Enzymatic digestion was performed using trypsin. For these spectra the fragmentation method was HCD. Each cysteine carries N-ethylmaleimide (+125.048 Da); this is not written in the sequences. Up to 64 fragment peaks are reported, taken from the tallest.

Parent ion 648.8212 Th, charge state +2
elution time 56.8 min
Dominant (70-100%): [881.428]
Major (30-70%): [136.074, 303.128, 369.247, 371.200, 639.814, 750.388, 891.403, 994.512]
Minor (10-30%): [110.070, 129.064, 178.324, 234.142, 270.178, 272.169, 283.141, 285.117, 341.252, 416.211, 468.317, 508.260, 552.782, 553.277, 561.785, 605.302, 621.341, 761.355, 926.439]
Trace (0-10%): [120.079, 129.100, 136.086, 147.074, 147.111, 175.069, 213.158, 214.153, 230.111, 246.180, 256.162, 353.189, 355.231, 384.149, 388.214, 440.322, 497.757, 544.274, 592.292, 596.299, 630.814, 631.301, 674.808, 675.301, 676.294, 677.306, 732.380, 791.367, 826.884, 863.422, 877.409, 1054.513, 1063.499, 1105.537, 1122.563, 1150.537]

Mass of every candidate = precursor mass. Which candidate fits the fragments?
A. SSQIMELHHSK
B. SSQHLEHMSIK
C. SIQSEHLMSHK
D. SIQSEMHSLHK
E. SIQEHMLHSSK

Candidate A: SSQIMELHHSK.

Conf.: 99%
Peak annotations:
147.111 y1
234.142 y2
371.200 y3
508.260 y4
621.341 y5
750.388 y6
881.428 y7
994.512 y8
497.757 y8²⁺
1122.563 y9
561.785 y9²⁺
605.302 y10²⁺
175.069 b2
303.128 b3
416.211 b4
676.294 b6
926.439 b8
1063.499 b9
1150.537 b10
129.100 y1-H2O
353.189 y3-H2O
732.380 y6-H2O
863.422 y7-H2O
1105.537 y9-NH3
552.782 y9-H2O²⁺
553.277 y9-NH3²⁺
596.299 y10-H2O²⁺
285.117 b3-H2O
147.074 a2
388.214 a4
639.814 prec-H2O²⁺
110.070 imm H